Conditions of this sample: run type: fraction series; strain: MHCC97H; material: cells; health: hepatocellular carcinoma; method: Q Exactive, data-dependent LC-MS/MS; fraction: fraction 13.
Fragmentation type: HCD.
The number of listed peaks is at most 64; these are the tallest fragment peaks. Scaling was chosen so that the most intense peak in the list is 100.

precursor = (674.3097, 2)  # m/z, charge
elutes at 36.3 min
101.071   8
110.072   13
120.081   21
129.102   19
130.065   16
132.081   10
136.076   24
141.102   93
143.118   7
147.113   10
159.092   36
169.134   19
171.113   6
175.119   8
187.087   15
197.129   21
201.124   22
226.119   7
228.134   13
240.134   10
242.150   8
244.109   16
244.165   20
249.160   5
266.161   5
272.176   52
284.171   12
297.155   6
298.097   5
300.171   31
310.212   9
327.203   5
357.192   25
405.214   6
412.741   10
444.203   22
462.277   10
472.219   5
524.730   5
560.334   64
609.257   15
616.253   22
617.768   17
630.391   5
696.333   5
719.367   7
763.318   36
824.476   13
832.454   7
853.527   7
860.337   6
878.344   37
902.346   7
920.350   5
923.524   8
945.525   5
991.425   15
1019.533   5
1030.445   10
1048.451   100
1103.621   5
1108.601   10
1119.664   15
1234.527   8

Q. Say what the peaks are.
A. 147.113: y1 +K, 284.171: y2 +H, 444.203: y3 +C[+57.0215], 616.253: y5 +GD, 763.318: y6 +F, 878.344: y7 +D, 991.425: y8 +L, 1048.451: y9 +G, 524.730: y9^2, 1234.527: y10 +W, 617.768: y10^2, 300.171: b2 +IW, 357.192: b3 +G, 129.102: y1-H2O, 266.161: y2-H2O, 860.337: y7-H2O, 1030.445: y9-H2O, 609.257: y10-NH3^2, 272.176: a2, 143.118: int GL-CO, 171.113: int GL, 244.109: int WG, 298.097: int C[+57.0215]H, 472.219: int WGLD, 110.072: immonium H, 120.081: immonium F, 159.092: immonium W

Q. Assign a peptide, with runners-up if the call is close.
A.
1. IWGLDFGDC[+57.0215]HK (prob. 99%)

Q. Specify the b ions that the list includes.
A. b2 and b3.

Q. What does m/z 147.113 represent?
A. m/z 147.113 corresponds to y1, i.e. the last residue (K), charge 1+.

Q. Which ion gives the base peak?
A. m/z 1048.451 is identified as y9, representing the last 9 residues (GLDFGDCHK), charge 1+.